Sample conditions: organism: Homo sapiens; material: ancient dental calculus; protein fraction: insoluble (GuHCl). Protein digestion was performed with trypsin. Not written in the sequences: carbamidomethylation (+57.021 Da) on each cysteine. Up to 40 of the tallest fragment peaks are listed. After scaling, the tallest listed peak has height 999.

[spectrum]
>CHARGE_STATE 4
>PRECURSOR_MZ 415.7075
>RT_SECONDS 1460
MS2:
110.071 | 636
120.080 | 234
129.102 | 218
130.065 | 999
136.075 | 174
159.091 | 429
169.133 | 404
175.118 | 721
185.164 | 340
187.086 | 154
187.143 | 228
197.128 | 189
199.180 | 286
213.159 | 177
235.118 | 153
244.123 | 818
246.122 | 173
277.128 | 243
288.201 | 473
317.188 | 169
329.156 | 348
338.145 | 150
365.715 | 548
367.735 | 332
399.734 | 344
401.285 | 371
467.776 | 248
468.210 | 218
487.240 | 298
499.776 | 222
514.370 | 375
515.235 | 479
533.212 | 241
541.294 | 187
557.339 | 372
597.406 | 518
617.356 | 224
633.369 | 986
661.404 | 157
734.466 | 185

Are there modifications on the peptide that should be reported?
Yes, the peptide bears oxidation on M5 and oxidation on M9.

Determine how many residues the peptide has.
A total of 13 residues.

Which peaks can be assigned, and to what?
y1 at 175.118; y2 at 288.201; y3 at 401.285; y4 at 514.370; y5 at 661.404; y6^2 at 399.734; y8^2 at 499.776; b3 at 329.156; b4 at 515.235; y5-64 at 597.406; y6-64 at 734.466; y6-64^2 at 367.735; y8-64^2 at 467.776; a4 at 487.240; internal AEH at 338.145; immonium H at 110.071; immonium W at 159.091

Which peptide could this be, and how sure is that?
- RDGWM(ox)AEHM(ox)LILR - very strong, 99%